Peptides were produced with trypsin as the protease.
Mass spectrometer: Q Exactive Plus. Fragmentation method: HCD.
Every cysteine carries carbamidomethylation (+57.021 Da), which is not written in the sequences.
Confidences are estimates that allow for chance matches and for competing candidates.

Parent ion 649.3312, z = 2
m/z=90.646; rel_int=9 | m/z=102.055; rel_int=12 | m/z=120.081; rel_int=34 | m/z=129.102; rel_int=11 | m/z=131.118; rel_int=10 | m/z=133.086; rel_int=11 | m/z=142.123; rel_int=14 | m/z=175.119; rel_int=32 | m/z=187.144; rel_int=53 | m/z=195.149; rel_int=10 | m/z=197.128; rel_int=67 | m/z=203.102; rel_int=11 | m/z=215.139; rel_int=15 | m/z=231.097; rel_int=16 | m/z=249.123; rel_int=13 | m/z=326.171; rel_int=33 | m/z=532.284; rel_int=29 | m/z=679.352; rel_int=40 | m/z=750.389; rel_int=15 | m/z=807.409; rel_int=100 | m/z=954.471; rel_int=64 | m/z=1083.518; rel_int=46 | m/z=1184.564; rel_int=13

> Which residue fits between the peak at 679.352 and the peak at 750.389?
A difference of 71.037 is observed; it matches alanine (A), residue mass 71.037.

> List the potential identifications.
ITEFGAFTQQR (0.99)

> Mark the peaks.
102.055 [immonium E], 120.081 [immonium F], 175.119 [y1], 187.144 [a2], 197.128 [b2-H2O], 203.102 [int(TE-CO)], 215.139 [b2], 231.097 [int(TE)], 249.123 [int(FT)], 326.171 [b3-H2O], 532.284 [y4], 679.352 [y5], 750.389 [y6], 807.409 [y7], 954.471 [y8], 1083.518 [y9], 1184.564 [y10]

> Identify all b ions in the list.
b2.

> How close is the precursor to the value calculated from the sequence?
m/z (calc) = 649.3304; error = +1.2 ppm.

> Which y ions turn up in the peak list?
y1, y4, y5, y6, y7, y8, y9 and y10.

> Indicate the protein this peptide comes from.
TonB-dependent receptor (CCNA_00214, A0A0H3C421), residues 393 to 403.